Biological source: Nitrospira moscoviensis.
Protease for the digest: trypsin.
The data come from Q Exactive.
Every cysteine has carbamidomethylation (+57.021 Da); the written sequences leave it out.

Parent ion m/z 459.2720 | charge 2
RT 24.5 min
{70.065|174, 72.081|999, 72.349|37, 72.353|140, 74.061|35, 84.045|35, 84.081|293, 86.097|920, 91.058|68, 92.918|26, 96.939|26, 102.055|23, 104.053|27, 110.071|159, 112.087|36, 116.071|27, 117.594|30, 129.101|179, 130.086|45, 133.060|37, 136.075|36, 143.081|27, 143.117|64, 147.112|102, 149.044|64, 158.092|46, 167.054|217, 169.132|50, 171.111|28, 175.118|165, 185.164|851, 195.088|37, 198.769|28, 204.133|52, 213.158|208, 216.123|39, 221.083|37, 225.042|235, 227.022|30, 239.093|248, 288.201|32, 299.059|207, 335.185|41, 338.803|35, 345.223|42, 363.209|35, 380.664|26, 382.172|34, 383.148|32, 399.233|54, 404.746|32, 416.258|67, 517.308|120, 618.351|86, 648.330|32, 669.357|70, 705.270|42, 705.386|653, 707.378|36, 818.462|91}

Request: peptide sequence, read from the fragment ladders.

The 2+ precursor at m/z 459.2720 corresponds to a neutral mass of 916.529 Da.

Reading the y ions from the C-terminus, with water plus a proton (19.018) as the start:
y1 175.118: +156.100 = R
y2 288.201: +113.083 = L/I
y3 345.223: +57.022 = G
y4 416.258: +71.035 = A
y5 517.308: +101.050 = T
y6 618.351: +101.043 = T
y7 705.386: +87.035 = S
y8 818.462: +113.076 = L/I
MH+ minus the last y ion: 99.07 = V

The peptide assignment is VLSTTAGLR, for which the calculated mass is 916.534 Da. These steps cannot tell L from I.

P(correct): 0.99
Marked peaks:
  72.081 Imm-V
  74.061 Imm-T
  86.097 Imm-L/I
  112.087 Imm-R-NH3
  143.117 internal GL-CO
  158.092 y1-NH3
  171.111 internal GL
  175.118 y1
  185.164 a2
  213.158 b2
  288.201 y2
  345.223 y3
  399.233 y4-NH3
  416.258 y4
  517.308 y5
  618.351 y6
  705.386 y7
  818.462 y8